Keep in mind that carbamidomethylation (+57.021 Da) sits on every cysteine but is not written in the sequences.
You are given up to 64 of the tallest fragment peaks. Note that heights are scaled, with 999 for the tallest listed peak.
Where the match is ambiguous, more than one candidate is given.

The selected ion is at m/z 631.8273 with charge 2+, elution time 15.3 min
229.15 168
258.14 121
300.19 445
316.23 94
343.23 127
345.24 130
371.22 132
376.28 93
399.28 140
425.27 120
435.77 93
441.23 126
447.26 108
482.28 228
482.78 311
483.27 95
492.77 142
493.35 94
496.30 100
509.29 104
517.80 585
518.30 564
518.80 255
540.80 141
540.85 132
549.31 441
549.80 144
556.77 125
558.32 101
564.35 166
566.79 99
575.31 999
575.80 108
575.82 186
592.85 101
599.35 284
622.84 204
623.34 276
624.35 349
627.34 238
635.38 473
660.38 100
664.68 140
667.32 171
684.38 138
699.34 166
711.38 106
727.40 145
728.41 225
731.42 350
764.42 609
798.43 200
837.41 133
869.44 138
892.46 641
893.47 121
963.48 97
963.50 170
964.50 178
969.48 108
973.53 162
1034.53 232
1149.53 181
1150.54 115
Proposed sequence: IDAAQEARNKF (99%)
Formula: C54H87N17O18 | Mass error: -1.1 ppm | Intensity explained: 48% | Cleavages seen: 9 of 10 | Source protein: Glucosidase 2 subunit beta (PRKCSH, P14314) | Protein positions: 367-377 | Stretches of unproven order: R8-N9
Marked peaks:
b2	229.15
b3	300.19
a4	343.23
b4	371.22
y8^2 or b5-NH3	482.28
y9^2	517.80
b10^2	549.31
y4	564.35
y10^2	575.31
parent-H2O^2	622.84
y5	635.38
b7	699.34
y6	764.42
b8-H2O	837.41
y7	892.46
y7+i	893.47
y8	963.50
b9	969.48
y9	1034.53
y10	1149.53
y10+i	1150.54

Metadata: The sample was taken from Homo sapiens. Recorded for this sample: material: neural retina; clinical group: healthy (no visual impairment). Digestion protease: chymotrypsin. Measured on timsTOF Pro 2. Fragment masses are of low resolution, good to about 0.5 m/z.